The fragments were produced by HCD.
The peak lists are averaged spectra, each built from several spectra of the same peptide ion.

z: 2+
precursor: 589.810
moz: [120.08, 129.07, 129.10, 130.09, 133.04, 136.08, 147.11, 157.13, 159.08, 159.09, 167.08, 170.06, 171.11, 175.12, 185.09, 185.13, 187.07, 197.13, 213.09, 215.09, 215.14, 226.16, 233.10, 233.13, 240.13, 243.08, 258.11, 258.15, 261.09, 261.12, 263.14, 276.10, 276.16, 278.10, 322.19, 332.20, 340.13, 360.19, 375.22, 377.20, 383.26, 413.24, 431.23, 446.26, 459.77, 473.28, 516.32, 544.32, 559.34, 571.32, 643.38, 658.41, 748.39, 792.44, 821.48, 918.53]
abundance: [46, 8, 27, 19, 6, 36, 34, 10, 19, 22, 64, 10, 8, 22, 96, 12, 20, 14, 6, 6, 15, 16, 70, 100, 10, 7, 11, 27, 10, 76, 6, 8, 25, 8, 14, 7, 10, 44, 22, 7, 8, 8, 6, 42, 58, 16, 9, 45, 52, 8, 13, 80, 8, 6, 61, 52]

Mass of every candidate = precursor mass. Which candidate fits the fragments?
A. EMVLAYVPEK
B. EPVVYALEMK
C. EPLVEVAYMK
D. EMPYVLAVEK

D, peptide EMPYVLAVEK.

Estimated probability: 0.99
Peak labels: 233.13 (internal PY-CO); 658.41 (y6); 261.12 (internal PY); 233.10 (a2); 821.48 (y7); 459.77 (y8 2+); 559.34 (y5); 918.53 (y8); 544.32 (internal PYVLA); 360.19 (internal PYV); 446.26 (y4); 136.08 (Y immonium); 147.11 (y1); 129.10 (y1-H2O); 258.15 (y2-H2O); 276.16 (y2); 375.22 (y3); 130.09 (y1-NH3); 473.28 (internal PYVL); 643.38 (internal PYVLAV); 185.13 (internal LA); 261.09 (b2); 340.13 (b3-H2O); 157.13 (internal LA-CO); 171.11 (internal AV); 383.26 (internal VLAV); 413.24 (internal LAVE); 243.08 (b2-H2O); 263.14 (internal YV)